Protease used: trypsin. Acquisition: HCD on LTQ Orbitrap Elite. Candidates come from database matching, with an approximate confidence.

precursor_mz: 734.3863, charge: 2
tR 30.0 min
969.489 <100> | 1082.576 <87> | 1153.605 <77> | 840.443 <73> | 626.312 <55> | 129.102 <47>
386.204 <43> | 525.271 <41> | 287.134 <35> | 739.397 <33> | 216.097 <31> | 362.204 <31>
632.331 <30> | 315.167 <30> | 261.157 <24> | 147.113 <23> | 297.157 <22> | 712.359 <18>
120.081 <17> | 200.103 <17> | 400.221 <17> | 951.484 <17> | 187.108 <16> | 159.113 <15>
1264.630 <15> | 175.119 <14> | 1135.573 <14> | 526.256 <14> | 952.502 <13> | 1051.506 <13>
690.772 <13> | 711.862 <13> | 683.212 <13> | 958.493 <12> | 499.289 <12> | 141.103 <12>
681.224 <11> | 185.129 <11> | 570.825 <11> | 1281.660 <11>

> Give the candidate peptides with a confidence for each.
VSQALETLTYTNK, firm, 99%

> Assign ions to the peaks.
* 969.49 = y8
* 1082.58 = y9
* 1153.61 = y10
* 840.44 = y7
* 626.31 = y5
* 129.10 = y1-H2O
* 386.20 = b4
* 525.27 = y4
* 287.13 = int(SQA)
* 739.40 = y6
* 216.10 = int(SQ)
* 362.20 = y3
* 632.33 = y11-H2O++
* 315.17 = b3
* 261.16 = y2
* 147.11 = y1
* 297.16 = b3-H2O
* 712.36 = b7-NH3
* 200.10 = int(QA)
* 400.22 = int(SQAL)
* 951.48 = y8-H2O
* 187.11 = b2
* 159.11 = a2
* 1264.63 = y11-NH3
* 499.29 = b5
* 185.13 = int(AL)
* 1281.66 = y11